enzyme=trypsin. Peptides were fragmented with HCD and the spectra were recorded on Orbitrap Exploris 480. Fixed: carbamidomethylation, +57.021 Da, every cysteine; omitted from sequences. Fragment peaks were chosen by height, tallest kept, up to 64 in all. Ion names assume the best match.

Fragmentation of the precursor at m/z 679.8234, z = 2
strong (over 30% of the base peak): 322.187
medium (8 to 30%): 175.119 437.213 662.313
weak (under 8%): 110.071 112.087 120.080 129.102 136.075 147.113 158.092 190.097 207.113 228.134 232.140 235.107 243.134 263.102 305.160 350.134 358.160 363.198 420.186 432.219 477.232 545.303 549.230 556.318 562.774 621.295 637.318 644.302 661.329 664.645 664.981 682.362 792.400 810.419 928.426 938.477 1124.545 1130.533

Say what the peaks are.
{"y1 +R": 175.119, "y2 +G": 232.140, "y4 +AE": 432.219, "y5 +L": 545.303, "y6 +H": 682.362, "y7 +Q": 810.419, "y8 +Q": 938.477, "y10 +DA": 1124.545, "y10++": 562.774, "b2 +SF": 235.107, "b3 +D": 350.134, "b5 +AQ": 549.230, "y1-NH3": 158.092, "a2": 207.113, "HLA internal": 322.187, "H immonium": 110.071, "R-NH3 immonium": 112.087, "F immonium": 120.080}

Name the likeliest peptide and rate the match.
#1 SFDAQQHLAEGR (confidence 99%)

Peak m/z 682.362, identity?
At m/z 682.362: y6, corresponding to the last 6 residues (HLAEGR), charge 1+.

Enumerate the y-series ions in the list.
y1, y2, y4, y5, y6, y7, y8 and y10.

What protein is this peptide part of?
Uncharacterized protein (HID58_052238, A0ABQ8ABC3, Brassica napus), residues 29 to 40.

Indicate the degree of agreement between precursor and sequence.
Against the calculated m/z of 679.8260, the error is -3.8 ppm.